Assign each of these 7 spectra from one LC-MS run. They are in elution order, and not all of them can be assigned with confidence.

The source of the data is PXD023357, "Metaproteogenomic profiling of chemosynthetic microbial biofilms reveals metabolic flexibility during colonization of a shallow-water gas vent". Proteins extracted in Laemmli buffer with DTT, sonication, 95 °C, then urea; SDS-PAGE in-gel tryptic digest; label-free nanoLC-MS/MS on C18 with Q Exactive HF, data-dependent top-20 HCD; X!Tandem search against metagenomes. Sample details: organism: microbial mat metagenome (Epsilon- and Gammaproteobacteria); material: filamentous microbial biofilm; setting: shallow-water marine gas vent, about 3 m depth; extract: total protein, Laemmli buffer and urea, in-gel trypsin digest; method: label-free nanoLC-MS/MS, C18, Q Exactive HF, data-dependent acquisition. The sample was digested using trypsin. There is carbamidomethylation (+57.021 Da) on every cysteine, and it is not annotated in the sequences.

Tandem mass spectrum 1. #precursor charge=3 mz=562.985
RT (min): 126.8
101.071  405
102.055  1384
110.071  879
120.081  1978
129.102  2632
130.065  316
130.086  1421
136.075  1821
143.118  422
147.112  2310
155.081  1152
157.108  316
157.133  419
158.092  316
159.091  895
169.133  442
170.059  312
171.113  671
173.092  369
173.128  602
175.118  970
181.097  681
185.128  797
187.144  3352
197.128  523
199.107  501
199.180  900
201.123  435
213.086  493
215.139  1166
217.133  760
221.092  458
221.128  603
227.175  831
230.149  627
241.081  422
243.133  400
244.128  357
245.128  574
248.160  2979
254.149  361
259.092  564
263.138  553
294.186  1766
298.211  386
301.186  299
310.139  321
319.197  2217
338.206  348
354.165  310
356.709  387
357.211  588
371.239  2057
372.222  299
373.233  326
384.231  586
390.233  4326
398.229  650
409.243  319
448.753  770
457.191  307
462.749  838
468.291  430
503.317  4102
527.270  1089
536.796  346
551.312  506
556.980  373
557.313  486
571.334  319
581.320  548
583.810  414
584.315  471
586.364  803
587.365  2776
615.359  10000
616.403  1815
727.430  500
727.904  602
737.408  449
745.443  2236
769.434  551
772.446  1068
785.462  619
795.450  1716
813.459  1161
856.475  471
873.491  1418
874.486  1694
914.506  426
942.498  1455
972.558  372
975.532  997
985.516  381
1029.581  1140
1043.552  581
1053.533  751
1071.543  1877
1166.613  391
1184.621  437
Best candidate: TIRPFPTAELLEATK
Match probability: 0.60
Runners-up: TIRPFPTEALLEATK (confidence 0.35)
Explained peaks for the first candidate:
m/z 615.36: b(5)
m/z 187.14: a(2)
m/z 248.16: y(2)
m/z 587.37: a(5)
m/z 129.10: y(1)-H2O
m/z 147.11: y(1)
m/z 319.20: y(3)
m/z 371.24: b(3)
m/z 120.08: imm F
m/z 795.45: b(7)-H2O
m/z 874.49: y(8)
m/z 130.09: y(1)-NH3
m/z 102.06: imm E
m/z 215.14: b(2)
m/z 813.46: b(7)
m/z 975.53: y(9)
m/z 398.23: b(7)-H2O²⁺
m/z 230.15: y(2)-H2O
m/z 785.46: a(7)
m/z 727.90: y(13)-H2O²⁺
m/z 197.13: b(2)-H2O
m/z 557.31: precursor-NH3³⁺
m/z 856.48: y(8)-H2O
m/z 468.29: b(4)
m/z 356.71: b(6)²⁺
m/z 556.98: precursor-H2O³⁺
m/z 536.80: y(10)²⁺
m/z 301.19: y(3)-H2O

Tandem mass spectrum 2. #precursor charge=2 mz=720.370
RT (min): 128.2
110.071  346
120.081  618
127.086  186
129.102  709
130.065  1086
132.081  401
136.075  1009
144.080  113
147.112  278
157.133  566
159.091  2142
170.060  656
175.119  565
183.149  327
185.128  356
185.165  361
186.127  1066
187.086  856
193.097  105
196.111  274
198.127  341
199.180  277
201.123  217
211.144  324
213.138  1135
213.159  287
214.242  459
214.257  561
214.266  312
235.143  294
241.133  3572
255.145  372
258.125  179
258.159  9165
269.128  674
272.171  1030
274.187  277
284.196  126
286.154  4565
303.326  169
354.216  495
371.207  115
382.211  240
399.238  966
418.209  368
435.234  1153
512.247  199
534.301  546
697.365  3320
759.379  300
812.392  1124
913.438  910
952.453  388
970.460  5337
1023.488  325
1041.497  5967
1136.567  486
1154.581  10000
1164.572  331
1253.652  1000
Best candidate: WVLAGTDYVYPR
Match probability: 0.99
Explained peaks:
m/z 1154.58: y(10)
m/z 258.16: a(2)
m/z 1041.50: y(9)
m/z 970.46: y(8)
m/z 286.15: b(2)
m/z 697.37: y(5)
m/z 159.09: imm W
m/z 435.23: y(3)
m/z 812.39: y(6)
m/z 272.17: y(2)
m/z 136.08: imm Y
m/z 1253.65: y(11)
m/z 399.24: b(3)
m/z 913.44: y(7)
m/z 157.13: internal-LA-CO
m/z 175.12: y(1)
m/z 534.30: y(4)
m/z 1136.57: y(10)-H2O
m/z 952.45: y(8)-H2O
m/z 255.15: y(2)-NH3
m/z 418.21: y(3)-NH3
m/z 185.17: internal-VL-CO
m/z 185.13: internal-LA
m/z 1023.49: y(9)-H2O
m/z 213.16: internal-VL
m/z 512.25: y(9)-H2O²⁺
m/z 284.20: internal-VLA

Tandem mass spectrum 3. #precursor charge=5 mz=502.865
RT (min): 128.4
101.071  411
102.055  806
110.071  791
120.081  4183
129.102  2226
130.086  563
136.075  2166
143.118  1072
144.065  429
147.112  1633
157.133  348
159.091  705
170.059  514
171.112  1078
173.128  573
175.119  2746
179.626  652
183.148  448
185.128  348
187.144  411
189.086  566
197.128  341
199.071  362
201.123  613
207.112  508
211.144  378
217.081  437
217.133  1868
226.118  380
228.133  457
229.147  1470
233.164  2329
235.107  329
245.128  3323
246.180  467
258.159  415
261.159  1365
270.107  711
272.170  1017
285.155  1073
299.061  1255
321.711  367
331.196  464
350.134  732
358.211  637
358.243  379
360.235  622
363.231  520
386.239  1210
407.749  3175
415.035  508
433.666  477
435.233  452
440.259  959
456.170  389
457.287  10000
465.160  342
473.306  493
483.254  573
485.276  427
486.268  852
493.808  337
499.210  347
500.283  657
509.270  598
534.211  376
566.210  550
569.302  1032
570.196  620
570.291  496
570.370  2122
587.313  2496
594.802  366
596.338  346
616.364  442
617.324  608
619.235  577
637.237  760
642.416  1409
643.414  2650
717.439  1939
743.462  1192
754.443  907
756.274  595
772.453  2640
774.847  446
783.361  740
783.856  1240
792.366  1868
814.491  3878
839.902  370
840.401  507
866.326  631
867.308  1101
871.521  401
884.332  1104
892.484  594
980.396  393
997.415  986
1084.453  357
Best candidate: KSGINSLQWHMGEDIPFIPGKR
Match probability: 0.90
Explained peaks:
m/z 457.29: y(4)
m/z 120.08: imm F
m/z 814.49: y(7)
m/z 245.13: internal-PF
m/z 407.75: y(7)²⁺
m/z 175.12: y(1)
m/z 587.31: b(6)
m/z 233.16: internal-FI-CO
m/z 570.37: y(5)
m/z 717.44: y(6)
m/z 217.13: internal-PF-CO
m/z 792.37: b(14)²⁺
m/z 229.15: y(4)²⁺
m/z 261.16: internal-FI
m/z 783.86: b(14)-NH3²⁺
m/z 386.24: b(4)
m/z 171.11: internal-GI
m/z 285.16: b(6)-H2O²⁺
m/z 143.12: internal-GI-CO
m/z 569.30: b(6)-H2O
m/z 272.17: y(7)³⁺
m/z 440.26: y(4)-NH3
m/z 102.06: imm E
m/z 110.07: imm H
m/z 783.36: b(14)-H2O²⁺
m/z 159.09: imm W
m/z 500.28: b(5)
m/z 358.21: internal-IPF
m/z 360.24: y(3)
m/z 201.12: internal-SL
m/z 173.13: internal-SL-CO
m/z 483.25: b(5)-NH3
m/z 840.40: b(15)-NH3²⁺
m/z 570.29: b(6)-NH3
m/z 228.13: internal-IN
m/z 183.15: internal-IP-CO
m/z 101.07: imm Q
m/z 358.24: a(4)
m/z 211.14: internal-IP
m/z 839.90: b(15)-H2O²⁺

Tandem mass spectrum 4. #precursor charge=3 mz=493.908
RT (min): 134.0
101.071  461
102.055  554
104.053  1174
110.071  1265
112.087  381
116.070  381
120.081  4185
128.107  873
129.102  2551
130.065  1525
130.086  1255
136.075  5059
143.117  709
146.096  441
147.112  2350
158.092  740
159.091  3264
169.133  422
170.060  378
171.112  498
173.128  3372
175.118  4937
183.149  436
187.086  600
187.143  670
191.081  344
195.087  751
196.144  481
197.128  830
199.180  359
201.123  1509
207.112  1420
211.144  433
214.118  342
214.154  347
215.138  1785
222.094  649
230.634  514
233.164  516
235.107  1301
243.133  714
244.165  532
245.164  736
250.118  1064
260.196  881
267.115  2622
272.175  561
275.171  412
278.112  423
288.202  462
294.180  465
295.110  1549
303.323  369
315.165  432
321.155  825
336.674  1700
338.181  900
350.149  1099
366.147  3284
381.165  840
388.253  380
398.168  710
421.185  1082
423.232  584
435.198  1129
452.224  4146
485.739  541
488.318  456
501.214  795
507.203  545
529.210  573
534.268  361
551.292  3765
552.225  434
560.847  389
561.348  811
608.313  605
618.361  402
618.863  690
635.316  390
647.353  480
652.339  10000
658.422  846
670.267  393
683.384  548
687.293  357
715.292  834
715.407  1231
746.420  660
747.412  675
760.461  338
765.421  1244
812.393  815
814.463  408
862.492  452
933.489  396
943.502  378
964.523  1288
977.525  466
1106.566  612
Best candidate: MYAYWITVNYR
Match probability: 0.99
Explained peaks:
m/z 652.34: y(5)
m/z 136.08: imm Y
m/z 175.12: y(1)
m/z 452.22: y(3)
m/z 551.29: y(4)
m/z 173.13: internal-TV-CO
m/z 366.15: b(3)
m/z 159.09: imm W
m/z 267.12: a(2)
m/z 215.14: internal-IT
m/z 295.11: b(2)
m/z 201.12: internal-TV
m/z 207.11: internal-YA-CO
m/z 235.11: internal-YA
m/z 765.42: y(6)
m/z 104.05: imm M
m/z 435.20: y(3)-NH3
m/z 350.15: internal-YW
m/z 421.19: internal-AYW
m/z 250.12: internal-NY-CO
m/z 338.18: y(2)
m/z 715.29: b(5)
m/z 197.13: internal-IT-H2O
m/z 321.16: y(2)-NH3
m/z 501.21: a(4)
m/z 158.09: y(1)-NH3
m/z 398.17: internal-YAY
m/z 747.41: y(6)-H2O
m/z 187.14: internal-IT-CO
m/z 529.21: b(4)
m/z 315.17: internal-TVN
m/z 278.11: internal-NY
m/z 933.49: y(7)-H2O
m/z 635.32: y(5)-NH3
m/z 112.09: imm R-NH3
m/z 534.27: y(4)-NH3
m/z 687.29: a(5)
m/z 214.12: internal-VN

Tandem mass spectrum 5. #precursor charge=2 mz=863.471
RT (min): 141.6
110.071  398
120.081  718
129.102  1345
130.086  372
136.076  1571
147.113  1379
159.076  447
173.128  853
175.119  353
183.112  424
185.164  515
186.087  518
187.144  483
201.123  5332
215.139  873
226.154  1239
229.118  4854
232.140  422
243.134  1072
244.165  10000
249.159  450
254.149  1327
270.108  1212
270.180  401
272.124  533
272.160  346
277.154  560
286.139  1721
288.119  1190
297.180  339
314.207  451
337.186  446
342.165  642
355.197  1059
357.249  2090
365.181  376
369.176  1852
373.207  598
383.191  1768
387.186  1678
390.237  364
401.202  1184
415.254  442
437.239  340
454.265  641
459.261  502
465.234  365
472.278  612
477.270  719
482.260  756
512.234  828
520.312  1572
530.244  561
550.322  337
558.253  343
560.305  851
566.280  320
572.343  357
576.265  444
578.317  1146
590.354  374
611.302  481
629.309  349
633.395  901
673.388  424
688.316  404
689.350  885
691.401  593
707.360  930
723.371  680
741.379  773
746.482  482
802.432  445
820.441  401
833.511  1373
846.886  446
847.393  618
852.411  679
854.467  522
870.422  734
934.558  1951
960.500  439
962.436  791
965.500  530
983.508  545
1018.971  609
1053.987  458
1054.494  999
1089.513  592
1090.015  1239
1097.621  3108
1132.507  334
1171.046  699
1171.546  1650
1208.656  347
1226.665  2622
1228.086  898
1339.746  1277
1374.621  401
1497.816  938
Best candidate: VEGTLEYTSLLYLPK
Match probability: 0.99
Explained peaks:
m/z 244.17: y(2)
m/z 201.12: a(2)
m/z 229.12: b(2)
m/z 1097.62: y(9)
m/z 1226.67: y(10)
m/z 357.25: y(3)
m/z 934.56: y(8)
m/z 369.18: b(4)-H2O
m/z 286.14: b(3)
m/z 387.19: b(4)
m/z 520.31: y(4)
m/z 136.08: imm Y
m/z 147.11: y(1)
m/z 833.51: y(7)
m/z 129.10: y(1)-H2O
m/z 254.15: internal-GTL-H2O
m/z 1339.75: y(11)
m/z 226.15: y(2)-H2O
m/z 270.11: internal-EGT-H2O
m/z 288.12: internal-EGT
m/z 401.20: internal-EGTL
m/z 243.13: internal-LE
m/z 1497.82: y(13)
m/z 633.40: y(5)
m/z 215.14: internal-TL
m/z 962.44: b(9)-H2O
m/z 482.26: b(5)-H2O
m/z 477.27: internal-SLLY
m/z 277.15: internal-LY
m/z 854.47: precursor-H2O²⁺
m/z 187.14: internal-TL-CO
m/z 746.48: y(6)
m/z 611.30: b(6)-H2O
m/z 314.21: internal-SLL
m/z 249.16: internal-LY-CO
m/z 159.08: internal-GT
m/z 415.25: internal-TSLL
m/z 130.09: y(1)-NH3
m/z 465.23: internal-YTSL
m/z 390.24: internal-LLY
m/z 629.31: b(6)
m/z 1208.66: y(10)-H2O
m/z 272.16: internal-GTL

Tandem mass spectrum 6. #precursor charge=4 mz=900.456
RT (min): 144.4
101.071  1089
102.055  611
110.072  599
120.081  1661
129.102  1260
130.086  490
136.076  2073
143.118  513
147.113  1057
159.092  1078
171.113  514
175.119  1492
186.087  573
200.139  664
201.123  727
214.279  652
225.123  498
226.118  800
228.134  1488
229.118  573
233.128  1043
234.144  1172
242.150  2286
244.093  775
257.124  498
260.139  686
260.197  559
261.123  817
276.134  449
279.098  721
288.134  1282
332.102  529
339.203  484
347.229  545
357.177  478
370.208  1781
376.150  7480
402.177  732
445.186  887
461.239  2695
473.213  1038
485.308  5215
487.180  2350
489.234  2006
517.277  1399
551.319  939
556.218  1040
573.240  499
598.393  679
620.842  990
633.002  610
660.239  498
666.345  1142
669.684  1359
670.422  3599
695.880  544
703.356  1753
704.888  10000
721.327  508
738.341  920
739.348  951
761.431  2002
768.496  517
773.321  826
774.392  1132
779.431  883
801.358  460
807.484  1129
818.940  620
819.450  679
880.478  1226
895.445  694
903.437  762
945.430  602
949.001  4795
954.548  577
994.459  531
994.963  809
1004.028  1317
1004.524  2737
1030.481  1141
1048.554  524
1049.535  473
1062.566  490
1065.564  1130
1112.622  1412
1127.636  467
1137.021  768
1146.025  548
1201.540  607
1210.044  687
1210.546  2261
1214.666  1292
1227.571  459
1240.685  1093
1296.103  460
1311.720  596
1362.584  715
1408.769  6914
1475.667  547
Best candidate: LQQFWAEQGCNIVQPYDIPAGAGTFHPATLLR
Match probability: 0.99
Explained peaks:
m/z 704.89: y(14)²⁺
m/z 376.15: internal-PYD
m/z 1408.77: y(14)
m/z 485.31: y(4)-NH3
m/z 949.00: y(18)²⁺
m/z 670.42: y(6)
m/z 1004.52: y(19)-NH3²⁺
m/z 242.15: b(2)
m/z 136.08: imm Y
m/z 489.23: internal-PYDI
m/z 761.43: y(15)²⁺
m/z 370.21: b(3)
m/z 703.36: b(5)
m/z 120.08: imm F
m/z 175.12: y(1)
m/z 228.13: internal-NI
m/z 1112.62: y(10)
m/z 517.28: b(4)
m/z 1004.03: y(19)-H2O²⁺
m/z 774.39: b(6)
m/z 807.48: y(7)
m/z 1240.69: y(12)
m/z 101.07: imm Q
m/z 159.09: imm W
m/z 233.13: internal-PY-CO
m/z 620.84: y(12)²⁺
m/z 445.19: internal-GCNI
m/z 261.12: internal-PY
m/z 226.12: internal-QP
m/z 903.44: b(7)
m/z 201.12: internal-DI-CO
m/z 279.10: internal-YD
m/z 1362.58: b(11)
m/z 200.14: internal-NI-CO
m/z 818.94: y(16)²⁺
m/z 102.06: imm E
m/z 633.00: y(18)³⁺
m/z 110.07: imm H
m/z 1311.72: y(13)
m/z 954.55: y(8)
m/z 186.09: internal-QG
m/z 229.12: internal-DI
m/z 1475.67: b(12)
m/z 695.88: y(14)-H2O²⁺
m/z 332.10: internal-GCN
m/z 257.12: internal-QQ
m/z 225.12: b(2)-NH3
m/z 1062.57: y(20)²⁺
m/z 339.20: internal-IPAG
m/z 276.13: internal-QF

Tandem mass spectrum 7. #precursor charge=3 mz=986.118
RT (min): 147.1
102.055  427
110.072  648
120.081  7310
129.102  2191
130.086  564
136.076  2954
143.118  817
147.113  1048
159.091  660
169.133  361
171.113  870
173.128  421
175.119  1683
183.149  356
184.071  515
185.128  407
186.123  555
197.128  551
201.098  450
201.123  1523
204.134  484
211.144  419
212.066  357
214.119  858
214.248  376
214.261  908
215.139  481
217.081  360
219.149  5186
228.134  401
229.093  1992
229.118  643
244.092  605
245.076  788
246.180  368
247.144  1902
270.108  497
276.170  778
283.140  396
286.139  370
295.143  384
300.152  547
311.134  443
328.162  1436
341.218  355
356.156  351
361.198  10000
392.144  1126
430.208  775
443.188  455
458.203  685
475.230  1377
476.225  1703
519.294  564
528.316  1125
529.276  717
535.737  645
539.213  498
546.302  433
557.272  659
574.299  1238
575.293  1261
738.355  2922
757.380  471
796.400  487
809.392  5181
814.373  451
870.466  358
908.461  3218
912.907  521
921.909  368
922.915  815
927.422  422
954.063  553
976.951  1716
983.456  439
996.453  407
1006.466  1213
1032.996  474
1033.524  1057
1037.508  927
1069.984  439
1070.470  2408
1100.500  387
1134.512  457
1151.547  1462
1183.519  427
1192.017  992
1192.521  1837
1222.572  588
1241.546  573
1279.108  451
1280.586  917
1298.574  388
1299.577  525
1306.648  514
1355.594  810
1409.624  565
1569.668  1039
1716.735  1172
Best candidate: FVNNVDEFFKFCEENEVAYVDWR
Match probability: 0.99
Explained peaks:
m/z 361.20: y(2)
m/z 120.08: imm F
m/z 219.15: a(2)
m/z 809.39: y(6)
m/z 908.46: y(7)
m/z 136.08: imm Y
m/z 738.36: y(5)
m/z 229.09: internal-NN
m/z 247.14: b(2)
m/z 1192.52: y(18)²⁺ iso1
m/z 476.23: y(3)
m/z 175.12: y(1)
m/z 201.12: internal-EV-CO
m/z 1151.55: y(9)
m/z 328.16: internal-VNN
m/z 475.23: b(4)
m/z 575.29: y(4)
m/z 574.30: b(5)
m/z 1716.74: y(13)
m/z 392.14: internal-DEF
m/z 1569.67: y(12)
m/z 1192.02: y(18)²⁺
m/z 1037.51: y(8)
m/z 1280.59: y(10)
m/z 171.11: internal-VA
m/z 214.12: internal-VN
m/z 143.12: internal-VA-CO
m/z 922.92: y(14)²⁺
m/z 1355.59: y(21)²⁺
m/z 245.08: internal-DE
m/z 276.17: internal-FK
m/z 458.20: b(4)-NH3
m/z 159.09: imm W
m/z 557.27: b(5)-NH3
m/z 229.12: internal-EV
m/z 244.09: internal-EN
m/z 1241.55: y(19)²⁺
m/z 1409.62: y(11)
m/z 186.12: internal-VN-CO
m/z 300.15: internal-EVA
m/z 539.21: internal-DEFF
m/z 1134.51: y(17)²⁺
m/z 443.19: internal-NNVD
m/z 201.10: internal-NN-CO
m/z 1069.98: y(16)²⁺
m/z 546.30: a(5)
m/z 1183.52: y(18)-NH3²⁺
m/z 102.06: imm E
m/z 996.45: y(15)²⁺
m/z 1298.57: b(21)²⁺
m/z 295.14: internal-FF
m/z 217.08: internal-DE-CO